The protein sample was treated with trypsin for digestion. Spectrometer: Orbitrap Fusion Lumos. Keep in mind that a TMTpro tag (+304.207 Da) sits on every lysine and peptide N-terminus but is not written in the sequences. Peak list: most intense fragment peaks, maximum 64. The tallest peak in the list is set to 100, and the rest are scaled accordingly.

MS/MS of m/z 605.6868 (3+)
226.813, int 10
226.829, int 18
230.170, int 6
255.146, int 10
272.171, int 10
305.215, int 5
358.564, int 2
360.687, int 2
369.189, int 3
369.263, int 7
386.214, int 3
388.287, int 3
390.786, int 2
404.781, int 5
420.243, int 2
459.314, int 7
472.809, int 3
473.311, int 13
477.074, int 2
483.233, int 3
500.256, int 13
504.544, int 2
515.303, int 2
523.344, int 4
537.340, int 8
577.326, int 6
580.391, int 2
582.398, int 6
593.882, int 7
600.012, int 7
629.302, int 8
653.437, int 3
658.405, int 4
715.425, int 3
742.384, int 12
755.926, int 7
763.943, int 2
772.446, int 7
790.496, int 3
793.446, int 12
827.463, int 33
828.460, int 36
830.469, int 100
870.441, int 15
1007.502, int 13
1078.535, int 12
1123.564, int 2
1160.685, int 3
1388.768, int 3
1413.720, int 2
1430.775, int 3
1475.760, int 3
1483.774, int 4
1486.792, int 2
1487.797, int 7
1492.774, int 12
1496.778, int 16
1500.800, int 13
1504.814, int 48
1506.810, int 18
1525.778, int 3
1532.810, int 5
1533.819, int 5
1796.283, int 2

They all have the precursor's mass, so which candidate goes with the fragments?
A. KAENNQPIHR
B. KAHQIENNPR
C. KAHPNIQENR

The answer is B.

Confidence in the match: 99%
Fragment ions: 870.441 [y7], 473.311 [b3++], 1007.502 [y8], 500.256 [y4], 742.384 [y6], 1078.535 [y9], 272.171 [y2], 255.146 [y2-NH3], 537.340 [b4++], 629.302 [y5], 593.882 [b5++], 600.012 [precursor-NH3+++], 772.446 [b8++], 369.263 [b1++], 404.781 [b2++], 305.215 [whole tag], 658.405 [b6++], 369.189 [y3-NH3], 483.233 [y4-NH3], 715.425 [b7++], 386.214 [y3]